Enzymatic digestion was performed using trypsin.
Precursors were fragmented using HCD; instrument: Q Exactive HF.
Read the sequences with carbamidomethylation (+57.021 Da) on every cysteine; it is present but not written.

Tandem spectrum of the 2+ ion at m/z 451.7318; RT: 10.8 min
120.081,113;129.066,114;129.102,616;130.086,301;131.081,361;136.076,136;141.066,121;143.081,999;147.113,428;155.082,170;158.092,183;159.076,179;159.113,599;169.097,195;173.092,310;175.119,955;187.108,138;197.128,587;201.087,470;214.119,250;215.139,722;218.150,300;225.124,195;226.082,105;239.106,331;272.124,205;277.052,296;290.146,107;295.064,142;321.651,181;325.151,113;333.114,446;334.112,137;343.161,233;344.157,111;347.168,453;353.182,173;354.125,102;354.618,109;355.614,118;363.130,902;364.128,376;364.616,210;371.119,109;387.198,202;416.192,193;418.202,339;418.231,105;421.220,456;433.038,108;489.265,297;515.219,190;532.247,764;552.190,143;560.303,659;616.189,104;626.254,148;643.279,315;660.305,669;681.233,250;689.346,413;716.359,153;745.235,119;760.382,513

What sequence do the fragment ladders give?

Neutral mass 901.449 Da (precursor m/z 451.7318, 2+).

y ladder, read from the C-terminal end, beginning with water plus a proton (19.018):
y1 147.113: +128.095 = K
y2 218.150: +71.037 = A
y4 418.231: +200.081 = a gap that may be A + E (this step gives no order)
y5 489.265: +71.034 = A
y6 560.303: +71.038 = A
y7 689.346: +129.043 = E
y8 760.382: +71.036 = A
Difference between MH+ and the last y ion: 142.07 = maybe A + A

b-ion series, N-terminus onward, starting at 1.007 (a proton):
b2 143.081: +142.074 = maybe A + A
b3 214.119: +71.038 = A
b4 343.161: +129.042 = E

Together the steps give <142.074>AEAA<200.081>AK, with each open stretch written as its mass.

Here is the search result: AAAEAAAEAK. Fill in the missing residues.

- AA: calculated 142.074, observed 142.074
- AE: calculated 200.080, observed 200.081
The whole peptide comes to 901.451 Da, against 901.449 measured.

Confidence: 99%
Peaks accounted for: 129.102 [y1-H2O+], 130.086 [y1-NH3+], 143.081 [b2+], 147.113 [y1+], 214.119 [b3+], 218.150 [y2+], 272.124 [internal AAE], 325.151 [b4-H2O+], 343.161 [b4+], 418.231 [y4+], 489.265 [y5+], 560.303 [y6+], 689.346 [y7+], 760.382 [y8+]